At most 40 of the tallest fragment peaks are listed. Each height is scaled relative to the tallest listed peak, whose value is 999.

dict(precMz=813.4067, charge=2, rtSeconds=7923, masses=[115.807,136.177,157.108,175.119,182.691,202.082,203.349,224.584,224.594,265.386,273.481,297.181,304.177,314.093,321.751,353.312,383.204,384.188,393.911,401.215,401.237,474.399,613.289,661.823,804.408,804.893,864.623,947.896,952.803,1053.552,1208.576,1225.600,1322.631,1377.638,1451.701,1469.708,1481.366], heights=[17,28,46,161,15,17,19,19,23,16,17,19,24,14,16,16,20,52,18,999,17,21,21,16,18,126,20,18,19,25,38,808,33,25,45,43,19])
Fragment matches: y1-H2O (157.108), y1 (175.119), b2 (304.177), y3-H2O (383.204), y3-NH3 (384.188), y3 (401.215), p-H2O 2+ (804.408), p-NH3 2+ (804.893), b8 (1053.552), b10-NH3 (1208.576), b10 (1225.600), b12 (1451.701), y12 (1469.708)
Plausible peptides:
1. RFPYYNIVGDPER (prob. 0.85)
2. RFYPYNIVGDPER (prob. 0.15)
The peaks leave doubt about the order of one residue pair.
Modifications: none
Formula: C75H108N20O21
Mass error: -0.6 ppm
Explained intensity: 84%

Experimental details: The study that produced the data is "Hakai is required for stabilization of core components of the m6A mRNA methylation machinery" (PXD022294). The sample was obtained from Drosophila melanogaster. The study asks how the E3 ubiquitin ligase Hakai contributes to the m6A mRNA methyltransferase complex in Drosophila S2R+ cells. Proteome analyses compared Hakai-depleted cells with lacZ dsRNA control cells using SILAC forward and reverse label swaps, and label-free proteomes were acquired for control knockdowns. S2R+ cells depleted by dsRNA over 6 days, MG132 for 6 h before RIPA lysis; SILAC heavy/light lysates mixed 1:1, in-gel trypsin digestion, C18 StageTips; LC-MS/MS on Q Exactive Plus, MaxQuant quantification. The sample: strain: S2R+; material: cells; genotype: control knockdown (lacZ dsRNA). Peptides were produced with trypsin as the protease. The instrument in this experiment was Q Exactive Plus; ions were fragmented by HCD.